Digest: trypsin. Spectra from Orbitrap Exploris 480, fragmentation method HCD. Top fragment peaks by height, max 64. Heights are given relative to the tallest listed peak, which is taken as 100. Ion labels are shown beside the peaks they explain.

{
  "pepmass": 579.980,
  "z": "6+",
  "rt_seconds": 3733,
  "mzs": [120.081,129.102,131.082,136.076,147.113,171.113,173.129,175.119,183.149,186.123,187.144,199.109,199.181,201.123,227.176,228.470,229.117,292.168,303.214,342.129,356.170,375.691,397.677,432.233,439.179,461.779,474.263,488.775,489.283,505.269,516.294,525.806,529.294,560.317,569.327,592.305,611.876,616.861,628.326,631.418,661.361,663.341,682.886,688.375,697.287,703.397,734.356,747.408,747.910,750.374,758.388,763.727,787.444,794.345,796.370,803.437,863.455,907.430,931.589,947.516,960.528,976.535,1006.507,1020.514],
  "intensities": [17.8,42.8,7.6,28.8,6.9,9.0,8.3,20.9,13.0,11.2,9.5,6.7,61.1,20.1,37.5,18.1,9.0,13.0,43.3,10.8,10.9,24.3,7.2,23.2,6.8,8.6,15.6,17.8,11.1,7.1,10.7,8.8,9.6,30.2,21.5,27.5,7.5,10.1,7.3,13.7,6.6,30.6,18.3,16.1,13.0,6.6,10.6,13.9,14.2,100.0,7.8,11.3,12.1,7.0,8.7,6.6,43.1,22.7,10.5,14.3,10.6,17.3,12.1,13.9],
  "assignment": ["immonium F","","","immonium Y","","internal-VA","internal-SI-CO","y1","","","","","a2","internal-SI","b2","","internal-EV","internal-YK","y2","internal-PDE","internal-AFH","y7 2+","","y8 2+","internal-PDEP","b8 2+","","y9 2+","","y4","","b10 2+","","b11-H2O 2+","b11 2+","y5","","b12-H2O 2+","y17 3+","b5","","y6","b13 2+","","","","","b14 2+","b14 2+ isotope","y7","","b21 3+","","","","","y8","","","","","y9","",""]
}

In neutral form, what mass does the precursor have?
Evaluating 6 × (m/z − 1.00728) gives 3473.836 Da.

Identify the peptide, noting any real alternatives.
ILYKLPGHAGSINEVAFHPDEPIIISASSDKR (confidence 99%)